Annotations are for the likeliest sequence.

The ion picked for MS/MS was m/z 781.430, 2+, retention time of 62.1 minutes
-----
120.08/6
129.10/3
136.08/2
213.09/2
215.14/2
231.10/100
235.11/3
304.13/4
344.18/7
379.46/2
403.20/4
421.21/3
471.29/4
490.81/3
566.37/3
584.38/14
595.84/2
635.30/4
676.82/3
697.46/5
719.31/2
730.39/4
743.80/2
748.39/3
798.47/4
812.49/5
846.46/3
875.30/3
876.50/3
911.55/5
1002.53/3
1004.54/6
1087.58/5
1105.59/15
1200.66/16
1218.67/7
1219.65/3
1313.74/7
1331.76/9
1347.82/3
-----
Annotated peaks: 231.10 y2; 344.18 y3; 235.11 b2; 421.21 b4; 635.30 b6; 748.39 b7; 1004.54 b9; 1105.59 b10; 1218.67 b11; 1331.76 b12; 213.09 y2-H2O; 304.13 b3-H2O; 403.20 b4-H2O; 1087.58 b10-H2O; 1200.66 b11-H2O; 1313.74 b12-H2O; 215.14 internal TI; 471.29 internal LKQT; 120.08 F immonium
Peptide call: FSSVVDLKQTIIPD
Match confidence: near certain, 99%
Chemical formula: C71H116N16O23 | Calculated monoisotopic mass: 1560.8399 Da | Matched intensity: 73% | Backbone bonds with an ion: 8 of 13 | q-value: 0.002 | Precursor neutral mass: 1560.845 Da | Residues the ladder does not order: F1-S2, S3-V4, V5-D6, K8-Q9, P13-D14

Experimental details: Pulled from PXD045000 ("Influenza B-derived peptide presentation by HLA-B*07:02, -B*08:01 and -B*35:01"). organism=Homo sapiens. Sample conditions: strain: C1R.B*07:02; material: B-lymphoblastoid cells; genotype: transfected with HLA-B*07:02; treatment: uninfected; extract: HLA class I peptides immunopurified with W6/32 antibody; fraction: pool 4. Peptides analyzed as is, no protease digest. The peptides were measured on Q Exactive.